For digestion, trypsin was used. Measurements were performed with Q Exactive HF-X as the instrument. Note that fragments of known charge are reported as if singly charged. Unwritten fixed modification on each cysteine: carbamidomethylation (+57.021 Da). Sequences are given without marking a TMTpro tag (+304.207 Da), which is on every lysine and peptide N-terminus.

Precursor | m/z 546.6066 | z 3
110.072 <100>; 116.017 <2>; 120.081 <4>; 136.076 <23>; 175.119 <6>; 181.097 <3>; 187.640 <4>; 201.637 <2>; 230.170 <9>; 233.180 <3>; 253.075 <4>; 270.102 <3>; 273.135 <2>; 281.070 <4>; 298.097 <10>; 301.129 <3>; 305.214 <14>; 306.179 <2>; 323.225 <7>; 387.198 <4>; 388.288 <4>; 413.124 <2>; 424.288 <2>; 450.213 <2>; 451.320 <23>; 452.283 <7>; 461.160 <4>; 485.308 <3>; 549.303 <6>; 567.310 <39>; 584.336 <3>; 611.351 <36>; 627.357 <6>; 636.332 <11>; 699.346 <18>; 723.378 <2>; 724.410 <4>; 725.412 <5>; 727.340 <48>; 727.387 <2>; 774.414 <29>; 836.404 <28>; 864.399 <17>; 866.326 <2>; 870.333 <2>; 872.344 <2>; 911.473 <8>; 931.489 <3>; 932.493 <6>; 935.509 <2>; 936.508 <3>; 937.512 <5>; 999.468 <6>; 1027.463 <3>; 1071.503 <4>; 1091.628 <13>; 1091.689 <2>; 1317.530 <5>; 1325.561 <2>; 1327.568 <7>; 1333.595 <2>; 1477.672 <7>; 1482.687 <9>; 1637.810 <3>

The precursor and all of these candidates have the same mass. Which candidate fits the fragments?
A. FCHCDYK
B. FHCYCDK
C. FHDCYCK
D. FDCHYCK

The answer is D, FDCHYCK.

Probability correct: 99%
Peak labels: 451.320 [y(1)] | 611.351 [y(2)] | 306.179 [y(2)(2+)] | 774.414 [y(3)] | 911.473 [y(4)] | 1071.503 [y(5)] | 452.283 [b(1)] | 567.310 [b(2)] | 727.340 [b(3)] | 864.399 [b(4)] | 1027.463 [b(5)] | 549.303 [b(2)-H2O] | 424.288 [a(1)] | 699.346 [a(3)] | 836.404 [a(4)] | 999.468 [a(5)] | 1637.810 [precursor] | 270.102 [internal CH-CO] | 273.135 [internal HY-CO] | 298.097 [internal CH] | 301.129 [internal HY] | 413.124 [internal DCH] | 461.160 [internal CHY] | 110.072 [Imm-H] | 120.081 [Imm-F] | 136.076 [Imm-Y] | 305.214 [intact tag]